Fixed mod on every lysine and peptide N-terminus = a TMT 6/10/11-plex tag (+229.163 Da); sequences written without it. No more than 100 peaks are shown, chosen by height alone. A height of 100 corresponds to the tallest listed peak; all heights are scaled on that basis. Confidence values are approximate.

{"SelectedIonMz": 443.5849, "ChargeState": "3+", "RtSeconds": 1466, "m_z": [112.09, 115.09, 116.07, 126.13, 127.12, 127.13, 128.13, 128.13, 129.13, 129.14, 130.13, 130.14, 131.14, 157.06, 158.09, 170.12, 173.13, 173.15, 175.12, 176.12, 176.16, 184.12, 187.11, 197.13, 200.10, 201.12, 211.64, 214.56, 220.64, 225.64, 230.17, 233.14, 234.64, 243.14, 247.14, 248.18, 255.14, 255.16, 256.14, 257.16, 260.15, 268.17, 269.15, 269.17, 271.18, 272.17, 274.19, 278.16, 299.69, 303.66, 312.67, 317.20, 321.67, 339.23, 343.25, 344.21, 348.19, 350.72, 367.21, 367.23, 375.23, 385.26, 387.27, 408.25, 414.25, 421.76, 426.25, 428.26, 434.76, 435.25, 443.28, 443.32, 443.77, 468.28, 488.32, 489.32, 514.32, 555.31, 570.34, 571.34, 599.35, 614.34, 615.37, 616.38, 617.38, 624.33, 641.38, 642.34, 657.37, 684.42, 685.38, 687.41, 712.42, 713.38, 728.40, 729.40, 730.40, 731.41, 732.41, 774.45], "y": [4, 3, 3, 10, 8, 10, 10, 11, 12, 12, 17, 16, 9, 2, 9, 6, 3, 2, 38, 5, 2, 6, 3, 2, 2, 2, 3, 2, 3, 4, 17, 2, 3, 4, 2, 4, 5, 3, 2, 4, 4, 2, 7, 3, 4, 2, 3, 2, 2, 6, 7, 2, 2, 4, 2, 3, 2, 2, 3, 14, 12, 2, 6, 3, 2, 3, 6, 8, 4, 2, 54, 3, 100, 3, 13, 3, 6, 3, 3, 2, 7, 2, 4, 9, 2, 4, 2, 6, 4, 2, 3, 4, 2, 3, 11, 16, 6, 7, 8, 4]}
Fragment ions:
175.12 → y1 +R
274.19 → y2 +V
375.23 → y3 +T
488.32 → y4 +L
616.38 → y5 +Q
687.41 → y6 +A
344.21 → y6++
774.45 → y7 +S
367.23 → b1 +H
184.12 → b1++
468.28 → b2 +T
234.64 → b2++
555.31 → b3 +S
278.16 → b3++
642.34 → b4 +S
321.67 → b4++
713.38 → b5 +A
158.09 → y1-NH3
257.16 → y2-NH3
599.35 → y5-NH3
299.69 → y5-H2O++
225.64 → b2-H2O++
269.15 → b3-H2O++
624.33 → b4-H2O
312.67 → b4-H2O++
348.19 → b5-H2O++
339.23 → a1
614.34 → a4
685.38 → a5
173.13 → int. TV-CO
200.10 → int. AQ
201.12 → int. TV
112.09 → Imm-R-NH3
230.17 → cleaved tag
126.13 → reporter
127.12 → reporter
127.13 → reporter
128.13 → reporter
128.13 → reporter
129.13 → reporter
129.14 → reporter
130.13 → reporter
130.14 → reporter
131.14 → reporter
176.12 → y1 13C
489.32 → y4 13C
617.38 → y5 13C
Best match: HTSSAQLTVR
Posterior probability: 0.99
PTMs: only the fixed ones
Chemical formula: C53[13C]4H98N17[15N]O18
Mass error: -6.2 ppm
Matched intensity: 49%
Backbone bonds with an ion: 9 of 9
Protein match: Obscurin (OBSCN, A0A9L0SKN7)
Protein's organism: Equus caballus

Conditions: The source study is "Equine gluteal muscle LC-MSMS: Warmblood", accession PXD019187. The sample was obtained from Equus caballus. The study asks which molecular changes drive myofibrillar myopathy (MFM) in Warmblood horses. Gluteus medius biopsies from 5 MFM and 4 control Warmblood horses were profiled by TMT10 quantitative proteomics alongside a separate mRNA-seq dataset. Experimental condition: strain: Warmblood; material: gluteus medius muscle; mixed groups: myofibrillar myopathy and control horses in one TMT10 set; extract: RIPA buffer protein extract, tryptic peptides. Proteins were proteolysed with trypsin. For these measurements the instrument was Q Exactive HF.